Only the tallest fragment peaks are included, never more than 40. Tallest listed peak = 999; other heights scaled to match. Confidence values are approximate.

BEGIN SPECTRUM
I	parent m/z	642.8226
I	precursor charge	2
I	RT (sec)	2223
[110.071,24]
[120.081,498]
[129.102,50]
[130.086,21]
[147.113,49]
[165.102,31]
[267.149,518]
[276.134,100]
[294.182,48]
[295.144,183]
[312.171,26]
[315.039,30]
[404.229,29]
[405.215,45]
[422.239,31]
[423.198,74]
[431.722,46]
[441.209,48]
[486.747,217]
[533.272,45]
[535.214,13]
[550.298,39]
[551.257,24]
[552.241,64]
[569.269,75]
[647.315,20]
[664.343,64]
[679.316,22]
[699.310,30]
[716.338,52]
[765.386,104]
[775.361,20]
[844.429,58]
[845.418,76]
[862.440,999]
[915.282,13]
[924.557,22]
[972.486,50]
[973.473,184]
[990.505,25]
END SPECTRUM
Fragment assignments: 147.113 -> y_1; 294.182 -> y_2; 422.239 -> y_3; 550.298 -> y_4; 664.343 -> y_5; 765.386 -> y_6; 862.440 -> y_7; 431.722 -> y_7++; 990.505 -> y_8; 295.144 -> b_2; 423.198 -> b_3; 129.102 -> y_1-H2O; 130.086 -> y_1-NH3; 404.229 -> y_3-H2O; 405.215 -> y_3-NH3; 533.272 -> y_4-NH3; 647.315 -> y_5-NH3; 844.429 -> y_7-H2O; 845.418 -> y_7-NH3; 972.486 -> y_8-H2O; 973.473 -> y_8-NH3; 486.747 -> y_8-H2O++; 267.149 -> a_2; 276.134 -> int FQ; 441.209 -> int QPTN; 569.269 -> int PTNQQ; 716.338 -> int PTNQQF; 120.081 -> immonium F
Matches:
1. FFQPTNQQFK [99%]
PTMs: none
Chemical formula: C61H85N15O16
Calculated monoisotopic mass: 1283.6299 Da
From protein: THO complex subunit 1 (THOC1, Q96FV9)
Residues: 507-516
Species: Homo sapiens
Neutral mass: 1283.631 Da
Order not shown by the fragments: none

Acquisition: Sample from Homo sapiens. Fragment ions were generated by HCD.